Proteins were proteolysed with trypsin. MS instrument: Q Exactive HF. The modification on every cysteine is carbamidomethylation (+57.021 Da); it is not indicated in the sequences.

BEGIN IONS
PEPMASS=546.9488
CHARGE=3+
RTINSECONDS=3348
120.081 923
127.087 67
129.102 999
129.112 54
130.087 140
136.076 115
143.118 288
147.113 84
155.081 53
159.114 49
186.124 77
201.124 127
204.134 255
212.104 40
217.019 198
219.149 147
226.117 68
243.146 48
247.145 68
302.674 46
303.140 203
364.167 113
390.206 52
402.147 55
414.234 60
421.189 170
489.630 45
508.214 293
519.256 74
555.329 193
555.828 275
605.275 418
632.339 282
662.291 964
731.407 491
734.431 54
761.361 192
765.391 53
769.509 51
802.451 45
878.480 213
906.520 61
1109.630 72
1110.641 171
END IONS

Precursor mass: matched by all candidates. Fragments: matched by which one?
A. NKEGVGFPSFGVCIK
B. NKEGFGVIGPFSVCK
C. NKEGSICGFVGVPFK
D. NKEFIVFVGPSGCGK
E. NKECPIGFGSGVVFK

Candidate D. The counts of b and y ions that match are 2 for A, 2 for B, 2 for C, 14 for D and 2 for E.

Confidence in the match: firm
Annotation: 120.08 = imm(F), 127.09 = int(GP-CO), 129.10 = y1-H2O, 130.09 = y1-NH3, 147.11 = y1, 155.08 = int(GP), 186.12 = y2-H2O, 204.13 = y2, 219.15 = int(VF-CO), 226.12 = b2-NH3, 243.15 = b2, 247.15 = int(VF), 303.14 = y6^2, 364.17 = y3, 402.15 = int(PSGC), 421.19 = y4, 508.21 = y5, 519.26 = b4, 605.28 = y6, 632.34 = b5, 662.29 = y7, 731.41 = b6, 761.36 = y8, 878.48 = b7